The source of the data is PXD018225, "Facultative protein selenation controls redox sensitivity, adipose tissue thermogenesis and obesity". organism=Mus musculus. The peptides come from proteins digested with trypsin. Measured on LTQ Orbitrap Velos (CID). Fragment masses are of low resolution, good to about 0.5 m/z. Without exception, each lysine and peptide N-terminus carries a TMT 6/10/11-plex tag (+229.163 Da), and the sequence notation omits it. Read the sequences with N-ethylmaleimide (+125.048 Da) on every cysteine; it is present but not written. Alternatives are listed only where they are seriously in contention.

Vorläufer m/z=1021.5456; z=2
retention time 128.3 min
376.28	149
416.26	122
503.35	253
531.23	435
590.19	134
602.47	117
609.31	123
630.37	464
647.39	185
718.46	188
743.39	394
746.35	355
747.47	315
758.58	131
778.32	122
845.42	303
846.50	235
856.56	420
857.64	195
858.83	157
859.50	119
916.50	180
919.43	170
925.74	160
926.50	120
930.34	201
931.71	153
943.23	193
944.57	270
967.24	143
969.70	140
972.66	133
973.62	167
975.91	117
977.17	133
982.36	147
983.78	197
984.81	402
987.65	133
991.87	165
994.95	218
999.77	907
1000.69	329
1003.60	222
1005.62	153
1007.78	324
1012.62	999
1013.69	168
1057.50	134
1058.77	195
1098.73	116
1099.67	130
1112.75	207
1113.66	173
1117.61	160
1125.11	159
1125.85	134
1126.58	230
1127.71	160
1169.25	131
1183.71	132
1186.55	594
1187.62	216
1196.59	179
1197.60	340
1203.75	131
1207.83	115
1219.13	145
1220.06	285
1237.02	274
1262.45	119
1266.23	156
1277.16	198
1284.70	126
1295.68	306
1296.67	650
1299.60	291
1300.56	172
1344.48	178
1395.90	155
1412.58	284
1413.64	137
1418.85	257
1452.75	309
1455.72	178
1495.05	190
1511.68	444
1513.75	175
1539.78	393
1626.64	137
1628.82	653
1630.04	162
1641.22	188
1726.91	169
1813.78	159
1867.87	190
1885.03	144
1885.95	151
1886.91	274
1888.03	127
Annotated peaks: y6 = 859.50, y7 +A = 930.34, y9 +QQ = 1186.55, y10 +I = 1299.60, y12 +VL = 1511.68, y13 +D = 1626.64, b1 +W = 416.26, b2 +D = 531.23, b4 +VL = 743.39, b5 +I = 856.56, b6 +Q = 984.81, b7 +Q = 1112.75, b8 +A = 1183.71, b9 +T = 1284.70, b13 = 1867.87, a2 = 503.35, a3 = 602.47, b3 or y4 = 630.37, y11 or b10 = 1412.58, prec-18(2+) = 1012.62, b5 iso1 = 857.64, b7 iso1 = 1113.66, y9 iso1 = 1187.62, y10 iso1 = 1300.56
First choice: WDVLIQQATQCLNR (confidence 99%)
Modifications: only the fixed ones
Formula: C87[13C]4H145N24[15N]O26S
Monoisotopic mass: 2041.0618 Da
Matched intensity: 31%
Bonds covered: 9 of 13
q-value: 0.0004
Protein match: Heterogeneous nuclear ribonucleoprotein U-like protein 1 (Hnrnpul1, Q8VDM6)
Location: 478-491
Organism: Mus musculus
Order not fixed by the main ion series: V3-L4, Q10-N13